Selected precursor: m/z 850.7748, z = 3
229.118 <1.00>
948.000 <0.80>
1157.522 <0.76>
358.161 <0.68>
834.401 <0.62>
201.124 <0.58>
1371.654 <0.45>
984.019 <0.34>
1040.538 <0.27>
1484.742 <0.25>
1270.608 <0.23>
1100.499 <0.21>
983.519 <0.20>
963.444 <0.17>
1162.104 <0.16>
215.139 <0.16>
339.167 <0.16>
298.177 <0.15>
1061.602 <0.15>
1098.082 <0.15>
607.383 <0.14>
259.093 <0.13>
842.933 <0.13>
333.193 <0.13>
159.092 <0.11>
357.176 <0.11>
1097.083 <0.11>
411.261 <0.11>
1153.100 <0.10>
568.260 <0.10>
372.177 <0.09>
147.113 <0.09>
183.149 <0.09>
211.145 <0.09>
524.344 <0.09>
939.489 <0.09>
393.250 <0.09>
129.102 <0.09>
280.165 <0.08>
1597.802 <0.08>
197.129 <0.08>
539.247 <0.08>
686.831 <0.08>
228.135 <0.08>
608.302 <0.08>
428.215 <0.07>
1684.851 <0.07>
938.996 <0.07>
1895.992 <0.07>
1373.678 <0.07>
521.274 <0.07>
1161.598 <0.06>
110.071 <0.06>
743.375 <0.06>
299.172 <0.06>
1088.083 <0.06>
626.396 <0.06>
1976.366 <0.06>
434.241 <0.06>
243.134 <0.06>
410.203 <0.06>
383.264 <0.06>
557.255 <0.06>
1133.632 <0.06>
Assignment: VEELNAPLSLLTIGHEPESSTWK
Estimated confidence: almost certain, 99%
Could also be: none
Formula: C114H180N28O38; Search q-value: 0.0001; Organism: Prevotella intermedia
Ion assignments: {"229.118": "b2", "948.000": "y17++", "1157.522": "y10", "358.161": "b3", "834.401": "y7", "201.124": "a2", "1371.654": "y12", "984.019": "y18++ M+1", "1040.538": "y19++", "1484.742": "y13", "1270.608": "y11", "1100.499": "y9", "983.519": "y18++", "963.444": "y8", "1162.104": "y21++ M+1", "215.139": "int LT", "339.167": "int ELN-H2O", "298.177": "int PLS", "259.093": "int EE", "842.933": "y15++", "333.193": "y2", "159.092": "imm. W", "357.176": "int ELN", "1097.083": "y20++", "411.261": "int PLSL", "1153.100": "y21-NH3++", "568.260": "b5-NH3", "372.177": "int EEL", "147.113": "y1", "183.149": "int PL-CO", "211.145": "int PL", "524.344": "int PLSLL", "939.489": "y17-NH3++", "129.102": "y1-H2O", "280.165": "int PLS-H2O", "197.129": "int LT-H2O", "228.135": "int LN", "608.302": "y5", "428.215": "int ELNA", "1684.851": "y15", "938.996": "y17-H2O++", "521.274": "y4", "1161.598": "y21++", "110.071": "imm. H", "299.172": "int LNA", "1088.083": "y20-H2O++", "434.241": "y3", "243.134": "int EL"}

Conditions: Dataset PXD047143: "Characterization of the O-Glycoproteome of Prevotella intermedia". Sample organism: Prevotella intermedia ATCC 25611 = DSM 20706. Sample details: strain: ATCC 25611. Protease used: trypsin. Which instrument? Orbitrap Fusion Lumos.